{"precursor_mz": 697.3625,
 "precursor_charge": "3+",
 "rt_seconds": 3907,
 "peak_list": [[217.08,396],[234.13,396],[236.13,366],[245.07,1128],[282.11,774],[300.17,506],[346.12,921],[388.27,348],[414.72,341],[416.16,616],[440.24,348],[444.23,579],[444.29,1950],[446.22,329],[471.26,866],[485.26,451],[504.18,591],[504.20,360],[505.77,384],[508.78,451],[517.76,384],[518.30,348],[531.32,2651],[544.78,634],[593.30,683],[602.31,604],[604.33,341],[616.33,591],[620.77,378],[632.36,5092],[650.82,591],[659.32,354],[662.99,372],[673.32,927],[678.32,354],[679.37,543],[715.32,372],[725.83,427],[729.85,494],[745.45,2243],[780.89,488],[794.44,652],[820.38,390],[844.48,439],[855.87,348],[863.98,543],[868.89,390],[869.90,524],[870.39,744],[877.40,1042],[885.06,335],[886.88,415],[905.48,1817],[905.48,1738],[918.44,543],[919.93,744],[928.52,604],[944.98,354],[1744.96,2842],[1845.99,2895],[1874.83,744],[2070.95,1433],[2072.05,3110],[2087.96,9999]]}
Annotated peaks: 217.08: a(2); 245.07: b(2); 346.12: b(3); 444.23: y(8)-H2O²⁺; 444.29: y(4); 504.20: b(5); 517.76: y(9)²⁺; 531.32: y(5); 593.30: b(11)²⁺; 632.36: y(6); 673.32: b(12)²⁺; 679.37: y(12)²⁺; 715.32: b(7)-H2O; 729.85: b(13)²⁺; 745.45: y(7); 844.48: y(15)²⁺; 863.98: y(16)-H2O²⁺; 905.48: y(8); 1744.96: y(16); 1845.99: y(17)
Call: DETGTTKPLLEC[Carbamidomethyl]ITSGVIR
Conf.: high, 99%
Mods: carbamidomethylation on C12
Elemental formula: C88H152N24O32S
Calculated monoisotopic mass: 2089.0725 Da
Backbone bonds with an ion: 11 of 18
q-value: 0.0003
Precursor neutral mass: 2089.066 Da
Peptide ends: one end was not made by the enzyme
Residues the ladder does not order: D1-E2, T6-K7, P8-L10, G16-R19

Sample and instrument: enzyme=trypsin.